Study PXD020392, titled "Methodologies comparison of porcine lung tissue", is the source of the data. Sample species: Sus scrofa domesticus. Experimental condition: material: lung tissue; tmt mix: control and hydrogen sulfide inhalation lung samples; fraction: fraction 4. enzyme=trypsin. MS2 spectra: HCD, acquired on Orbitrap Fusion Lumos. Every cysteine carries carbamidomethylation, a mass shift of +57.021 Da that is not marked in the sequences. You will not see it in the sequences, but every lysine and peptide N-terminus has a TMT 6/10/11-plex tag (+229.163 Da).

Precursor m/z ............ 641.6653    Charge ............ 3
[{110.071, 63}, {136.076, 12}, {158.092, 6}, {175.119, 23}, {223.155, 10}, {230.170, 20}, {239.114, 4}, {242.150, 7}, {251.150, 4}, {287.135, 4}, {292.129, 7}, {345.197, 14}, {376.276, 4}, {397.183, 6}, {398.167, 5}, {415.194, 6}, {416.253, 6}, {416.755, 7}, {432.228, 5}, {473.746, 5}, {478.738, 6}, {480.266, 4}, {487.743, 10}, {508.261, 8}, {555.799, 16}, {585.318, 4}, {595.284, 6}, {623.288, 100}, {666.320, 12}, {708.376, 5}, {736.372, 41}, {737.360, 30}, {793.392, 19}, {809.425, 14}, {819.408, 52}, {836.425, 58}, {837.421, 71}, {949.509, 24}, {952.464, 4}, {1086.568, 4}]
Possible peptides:
1. DYDLTHIVAAYQER - 0.99
Formula: C83[13C]4H132N21[15N]O27 | Theoretical neutral mass: 1921.9737 Da | Mass error: +0.2 ppm | Explained intensity: 89% | Cleavages seen: 11 of 13 | Observed mass: 1921.974 Da
Ions assigned: H immonium (110.071); Y immonium (136.076); y1-NH3 (158.092); y1 (175.119); int. HI-CO (223.155); tag ion (230.170); int. TH (239.114); int. VAA (242.150); int. HI (251.150); y2-NH3 (287.135); int. YQ (292.129); b1 (345.197); y3-NH3 (415.194); b6-H2O^2+ (478.738); a2 (480.266); b6^2+ (487.743); b2 (508.261); y4 (595.284); b3 (623.288); y5 (666.320); a4 (708.376); b4 (736.372); y6 (737.360); a5 (809.425); b5-H2O (819.408); y7 (836.425); b5 (837.421); y8 (949.509); y9 (1086.568)